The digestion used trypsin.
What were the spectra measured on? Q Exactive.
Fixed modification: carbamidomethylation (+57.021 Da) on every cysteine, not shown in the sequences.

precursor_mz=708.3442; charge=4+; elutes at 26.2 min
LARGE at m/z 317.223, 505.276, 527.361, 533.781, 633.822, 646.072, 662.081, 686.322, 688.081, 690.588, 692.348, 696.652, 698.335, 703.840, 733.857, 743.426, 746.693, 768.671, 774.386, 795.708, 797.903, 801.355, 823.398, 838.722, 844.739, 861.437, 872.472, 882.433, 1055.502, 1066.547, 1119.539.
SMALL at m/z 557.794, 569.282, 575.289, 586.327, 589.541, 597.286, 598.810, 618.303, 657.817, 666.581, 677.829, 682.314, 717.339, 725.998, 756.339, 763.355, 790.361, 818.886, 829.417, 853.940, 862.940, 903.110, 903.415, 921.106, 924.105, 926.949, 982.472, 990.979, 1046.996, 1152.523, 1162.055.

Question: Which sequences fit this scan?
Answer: ANLFM[+15.9949]KEQEEKAEAEGHESEPIGLK
Confidence: 99%

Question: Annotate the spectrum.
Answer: 317.223 -> y3, 505.276 -> y9^2+, 527.361 -> y5, 533.781 -> y10^2+, 575.289 -> y16^3+, 618.303 -> y17^3+, 633.822 -> y12^2+, 690.588 -> y24^4+, 692.348 -> p-CH4SO^4+, 696.652 -> b18^3+, 698.335 -> y13^2+, 703.840 -> p-H2O^4+, 733.857 -> y14^2+, 743.426 -> y7, 746.693 -> y20^3+, 768.671 -> b20^3+, 795.708 -> y21^3+, 797.903 -> y15^2+, 838.722 -> b22^3+, 844.739 -> y22^3+, 872.472 -> y8, 882.433 -> y23^3+, 926.949 -> y17^2+, 982.472 -> y18-NH3^2+, 990.979 -> y18^2+, 1046.996 -> y19-NH3^2+, 1055.502 -> y19^2+, 1066.547 -> y10, 1119.539 -> y20^2+, 1152.523 -> b20^2+